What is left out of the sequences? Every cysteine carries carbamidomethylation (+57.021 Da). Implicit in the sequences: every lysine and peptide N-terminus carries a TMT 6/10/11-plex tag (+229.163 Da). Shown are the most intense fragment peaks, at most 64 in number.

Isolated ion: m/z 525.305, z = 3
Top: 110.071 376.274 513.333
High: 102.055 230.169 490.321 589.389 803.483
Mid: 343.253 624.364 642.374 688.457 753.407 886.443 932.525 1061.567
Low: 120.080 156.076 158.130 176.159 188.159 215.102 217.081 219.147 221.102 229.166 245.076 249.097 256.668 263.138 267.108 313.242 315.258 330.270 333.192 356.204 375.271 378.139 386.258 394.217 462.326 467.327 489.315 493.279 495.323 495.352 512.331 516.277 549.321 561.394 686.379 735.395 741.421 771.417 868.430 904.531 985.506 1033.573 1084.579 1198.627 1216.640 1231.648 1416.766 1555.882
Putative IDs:
#1 LFVVDEEHK (confidence 99%)
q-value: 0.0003 | Protein's organism: Nematostella vectensis | Neutral mass: 1572.893 Da | Stretches of unproven order: none
Assigned peaks: y(1) at 376.27; y(2) at 513.33; y(3) at 642.37; y(4) at 771.42; y(5) at 886.44; y(6) at 985.51; y(7) at 1084.58; y(8) at 1231.65; b(1) at 343.25; b(2) at 490.32; b(3) at 589.39; b(4) at 688.46; b(5) at 803.48; b(6) at 932.53; b(7) at 1061.57; b(8) at 1198.63; y(2)-H2O at 495.32; y(3)-H2O at 624.36; y(4)-H2O at 753.41; y(5)-H2O at 868.43; a(1) at 315.26; a(2) at 462.33; a(3) at 561.39; a(6) at 904.53; a(7) at 1033.57; VD internal at 215.10; DE-CO internal at 217.08; DE internal at 245.08; EH-H2O internal at 249.10; EH internal at 267.11; imm E at 102.06; imm H at 110.07; imm F at 120.08; cleaved tag at 230.17

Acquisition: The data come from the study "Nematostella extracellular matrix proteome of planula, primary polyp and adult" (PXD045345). The sample was taken from Nematostella vectensis. Conditions of this sample: material: decellularized mesoglea (extracellular matrix). Proteins were cut into peptides with trypsin. Run on Q Exactive.